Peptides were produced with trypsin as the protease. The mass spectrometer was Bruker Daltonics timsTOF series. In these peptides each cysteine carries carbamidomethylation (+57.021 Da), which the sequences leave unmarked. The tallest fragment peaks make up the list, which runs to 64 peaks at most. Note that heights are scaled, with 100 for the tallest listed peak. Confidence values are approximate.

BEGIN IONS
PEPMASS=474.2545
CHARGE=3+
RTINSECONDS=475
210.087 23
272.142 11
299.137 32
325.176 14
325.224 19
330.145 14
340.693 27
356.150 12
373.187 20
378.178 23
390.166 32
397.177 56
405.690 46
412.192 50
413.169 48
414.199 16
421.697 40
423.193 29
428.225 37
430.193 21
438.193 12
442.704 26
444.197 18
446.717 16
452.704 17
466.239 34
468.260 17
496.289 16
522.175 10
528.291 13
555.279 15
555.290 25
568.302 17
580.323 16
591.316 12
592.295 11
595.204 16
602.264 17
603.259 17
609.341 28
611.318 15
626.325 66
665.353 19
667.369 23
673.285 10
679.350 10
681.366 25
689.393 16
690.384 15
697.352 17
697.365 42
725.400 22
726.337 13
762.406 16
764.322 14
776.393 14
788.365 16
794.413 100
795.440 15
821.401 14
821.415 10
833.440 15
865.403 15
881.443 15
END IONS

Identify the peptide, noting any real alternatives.
* SKLPNSPAASSHPK (secure)

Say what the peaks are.
y(4) (468.260), y(5) (555.290), y(6) (626.325), y(7) (697.365), y(8) (794.413), y(9) (881.443), y(13)^2 (667.369), b(8) (795.440), y(7)-H2O (679.350), y(8)-H2O (776.393), b(6)-H2O (609.341), PNS internal (299.137), PAASS internal (414.199)

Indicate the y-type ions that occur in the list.
y4, y5, y6, y7, y8, y9 and y13.

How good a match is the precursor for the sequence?
Theoretical m/z 474.2563; mass error -3.8 ppm.

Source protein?
GAS2-like protein 3 (GAS2L3, Q86XJ1), residues 371 to 384.